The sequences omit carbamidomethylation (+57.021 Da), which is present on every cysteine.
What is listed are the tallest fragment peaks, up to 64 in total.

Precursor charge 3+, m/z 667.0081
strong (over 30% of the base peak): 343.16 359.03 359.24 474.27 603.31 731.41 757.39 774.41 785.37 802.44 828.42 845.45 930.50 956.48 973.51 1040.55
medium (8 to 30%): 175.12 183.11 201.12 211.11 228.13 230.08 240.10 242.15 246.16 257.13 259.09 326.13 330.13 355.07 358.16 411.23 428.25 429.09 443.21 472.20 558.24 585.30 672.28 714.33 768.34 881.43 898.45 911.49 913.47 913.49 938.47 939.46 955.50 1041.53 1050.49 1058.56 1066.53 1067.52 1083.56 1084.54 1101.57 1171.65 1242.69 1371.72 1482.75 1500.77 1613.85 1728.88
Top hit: LNDLEEALQQAK(carb)EDLAR 90%
PTMs: carbamylation on K12
Chemical formula: C83H139N25O32
Theoretical neutral mass: 1998.0018 Da
Share of listed intensity explained: 61%
Bonds covered: 13 of 16
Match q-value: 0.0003
Stretches of unproven order: L1-N2, L4-E6
Peak labels: 175.12 y1, 211.11 b2-NH3, 228.13 b2, 230.08 internal ND, 242.15 internal LQ, 246.16 y2, 257.13 internal QQ, 259.09 internal EE, 326.13 b3-NH3, 330.13 internal EEA, 343.16 b3, 358.16 internal DLE, 359.24 y3, 443.21 internal LEEA, 472.20 internal NDLE, 474.27 y4, 603.31 y5, 714.33 b6, 757.39 y6-NH3, 768.34 b7-NH3, 774.41 y6, 785.37 b7, 828.42 y7-NH3, 845.45 y7, 881.43 b8-NH3, 898.45 b8, 955.50 y8-H2O, 956.48 y8-NH3, 973.51 y8, 1083.56 y9-H2O, 1084.54 y9-NH3, 1101.57 y9

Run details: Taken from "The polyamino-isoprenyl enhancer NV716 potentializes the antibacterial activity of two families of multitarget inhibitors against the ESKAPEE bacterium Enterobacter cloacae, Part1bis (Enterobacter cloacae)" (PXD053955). Sample source (organism): Enterobacter cloacae. The sample: strain: ATCC 23355; material: cell lysate; extract: streptavidin enrichment of click-labelled proteins. Protein cleavage by trypsin. Analysis was carried out on Q Exactive Plus. Charge deconvolution was applied to those fragments whose charge was readable.